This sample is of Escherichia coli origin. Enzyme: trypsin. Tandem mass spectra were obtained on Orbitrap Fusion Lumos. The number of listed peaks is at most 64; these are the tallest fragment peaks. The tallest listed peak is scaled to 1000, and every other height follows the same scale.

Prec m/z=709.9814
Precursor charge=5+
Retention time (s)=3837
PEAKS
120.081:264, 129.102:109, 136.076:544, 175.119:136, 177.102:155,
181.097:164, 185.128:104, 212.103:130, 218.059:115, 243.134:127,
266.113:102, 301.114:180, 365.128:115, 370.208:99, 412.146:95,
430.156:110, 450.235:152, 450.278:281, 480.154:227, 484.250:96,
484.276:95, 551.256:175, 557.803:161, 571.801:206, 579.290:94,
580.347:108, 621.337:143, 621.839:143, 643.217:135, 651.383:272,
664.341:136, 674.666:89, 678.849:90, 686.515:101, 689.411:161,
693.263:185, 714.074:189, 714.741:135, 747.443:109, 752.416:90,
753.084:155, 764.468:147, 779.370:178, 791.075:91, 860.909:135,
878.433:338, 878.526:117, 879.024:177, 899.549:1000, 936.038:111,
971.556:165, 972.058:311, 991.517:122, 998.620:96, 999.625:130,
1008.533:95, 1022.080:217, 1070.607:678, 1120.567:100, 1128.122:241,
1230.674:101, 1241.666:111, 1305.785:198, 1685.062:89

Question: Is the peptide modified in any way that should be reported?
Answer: Yes. Modification list: carbamidomethylation on C10 and carbamidomethylation on C29.

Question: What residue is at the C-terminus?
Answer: Arginine (R)

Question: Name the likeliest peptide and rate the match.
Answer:
1) LAQGPIALYC[Carbamidomethyl]GFDPTADSLHLGHLVPLLC[Carbamidomethyl]LKR (prob. 0.99)

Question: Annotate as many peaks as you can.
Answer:
| m/z | ion |
|---|---|
| 120.081 | Imm-F |
| 136.076 | Imm-Y |
| 175.119 | y(1) |
| 185.128 | b(2) |
| 218.059 | C[Carbamidomethyl]G internal |
| 365.128 | C[Carbamidomethyl]GF internal |
| 370.208 | b(4) |
| 450.235 | b(5)-NH3 |
| 450.278 | y(7)++ |
| 480.154 | C[Carbamidomethyl]GFD internal |
| 580.347 | b(6) |
| 651.383 | b(7) |
| 689.411 | y(5) |
| 714.074 | y(19)+++ |
| 747.443 | b(8)-NH3 |
| 752.416 | y(20)+++ |
| 764.468 | b(8) |
| 878.526 | y(15)++ |
| 879.024 | y(15)++ isotope |
| 899.549 | y(7) |
| 936.038 | y(16)++ |
| 971.556 | y(17)++ |
| 972.058 | y(17)++ isotope |
| 998.620 | y(8) |
| 1022.080 | y(18)++ |
| 1070.607 | y(19)++ |
| 1128.122 | y(20)++ |
| 1305.785 | y(11) |

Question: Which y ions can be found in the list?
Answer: y1, y5, y7, y8, y11, y15, y16, y17, y18, y19 and y20.